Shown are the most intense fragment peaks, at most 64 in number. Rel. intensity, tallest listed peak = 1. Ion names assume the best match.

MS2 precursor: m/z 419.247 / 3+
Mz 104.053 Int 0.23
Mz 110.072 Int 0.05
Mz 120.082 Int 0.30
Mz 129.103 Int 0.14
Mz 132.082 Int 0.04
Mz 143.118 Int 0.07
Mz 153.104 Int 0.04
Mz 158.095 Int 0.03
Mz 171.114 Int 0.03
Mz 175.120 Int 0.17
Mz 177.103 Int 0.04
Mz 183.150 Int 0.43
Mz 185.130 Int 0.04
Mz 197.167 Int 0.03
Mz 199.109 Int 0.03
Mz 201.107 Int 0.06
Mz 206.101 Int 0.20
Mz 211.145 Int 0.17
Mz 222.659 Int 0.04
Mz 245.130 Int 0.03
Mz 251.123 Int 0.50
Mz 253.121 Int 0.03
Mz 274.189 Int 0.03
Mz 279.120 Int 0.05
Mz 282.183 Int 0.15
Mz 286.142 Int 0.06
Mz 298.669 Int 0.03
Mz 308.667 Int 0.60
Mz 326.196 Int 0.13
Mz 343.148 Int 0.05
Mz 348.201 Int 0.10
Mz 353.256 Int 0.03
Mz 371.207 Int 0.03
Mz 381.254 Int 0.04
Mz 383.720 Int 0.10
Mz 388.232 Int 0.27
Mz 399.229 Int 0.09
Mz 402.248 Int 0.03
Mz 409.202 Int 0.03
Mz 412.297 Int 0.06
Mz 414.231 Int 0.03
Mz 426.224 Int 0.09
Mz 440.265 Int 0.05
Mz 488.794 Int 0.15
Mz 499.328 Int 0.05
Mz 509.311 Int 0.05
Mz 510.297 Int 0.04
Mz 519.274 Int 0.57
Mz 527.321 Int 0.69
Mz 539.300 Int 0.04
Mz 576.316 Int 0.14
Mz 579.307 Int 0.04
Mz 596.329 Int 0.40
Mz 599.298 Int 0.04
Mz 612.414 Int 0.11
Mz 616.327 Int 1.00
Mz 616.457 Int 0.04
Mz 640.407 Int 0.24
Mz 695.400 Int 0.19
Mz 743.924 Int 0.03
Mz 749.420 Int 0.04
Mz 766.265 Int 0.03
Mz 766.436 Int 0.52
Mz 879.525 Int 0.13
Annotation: 616.327 y5, 527.321 b5, 308.667 y5^2, 519.274 y4, 183.150 int. IP-28, 388.232 y3, 640.407 b6, 104.053 M immonium, 175.120 y1, 211.145 int. IP, 282.183 b3-17, 612.414 a6, 399.229 int. LGLD, 143.118 int. LG-28, 412.297 b4, 286.142 int. GLD, 509.311 b5-18, 343.148 int. PMN, 499.328 a5, 510.297 b5-17, 599.298 y5-17, 274.189 y2, 371.207 y3-17, 158.095 y1-17, 171.114 int. LG
Proposed peptide: KLGLDIPMNVR
Conf.: confident, 99%
Mods: none; Chemical formula: C55H98N16O15S; Monoisotopic mass: 1254.7118 Da; Share of listed intensity explained: 57%; Backbone bonds with an ion: 7 of 10; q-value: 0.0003; Residues whose order the peaks leave open: K1-L4
Probably co-isolated: MFPIAVGLNHR (3+), giving 279.120 b2, 426.224 y3, 596.329 y5, 695.400 y6, 766.436 y7, 879.525 y8

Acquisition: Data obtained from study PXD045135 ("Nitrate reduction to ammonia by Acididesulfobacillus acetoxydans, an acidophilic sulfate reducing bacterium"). Source species: Acididesulfobacillus acetoxydans. Enzyme used for proteolysis: trypsin. Fragment spectra were generated by HCD and measured on Orbitrap Exploris 480.